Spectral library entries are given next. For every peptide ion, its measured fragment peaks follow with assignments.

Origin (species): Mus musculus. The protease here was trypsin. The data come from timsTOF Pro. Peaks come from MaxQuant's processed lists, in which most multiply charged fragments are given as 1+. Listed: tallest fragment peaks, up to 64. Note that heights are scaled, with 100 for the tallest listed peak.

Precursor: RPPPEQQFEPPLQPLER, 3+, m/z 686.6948
1226.661   5, 1181.521   5, 1109.531   25 <b9>, 1101.410   4, 1099.272   4, 1084.572   5, 1082.529   5, 1080.597   3
1078.584   8 <y9>, 1075.482   5, 1064.544   7, 980.489   11 <b8>, 960.457   2, 952.491   5 <a8>, 952.193   2, 951.543   6
949.541   100 <y8>, 923.288   10, 902.975   7 <y15²⁺>, 883.363   7, 852.501   20 <y7>, 850.431   6, 833.415   43 <b7>, 816.418   8
808.408   5, 805.430   2 <a7>, 797.349   4, 755.448   5 <y6>, 712.352   7, 709.305   4, 706.369   6, 700.352   5 <b12-NH3²⁺>
692.209   9, 683.577   11, 677.765   5, 647.385   4, 643.360   9, 642.348   8 <y5>, 636.283   6, 635.748   9
593.485   10, 580.261   6, 578.309   10, 578.272   7, 577.301   7 <b5>, 573.223   7, 553.279   5, 549.312   9 <a5>
538.450   2, 514.296   9 <y4>, 507.251   9, 485.199   5, 483.217   8 <PEQQ internal>, 476.250   3, 475.487   3, 474.814   2
417.242   5 <y3>
Confidence: 99%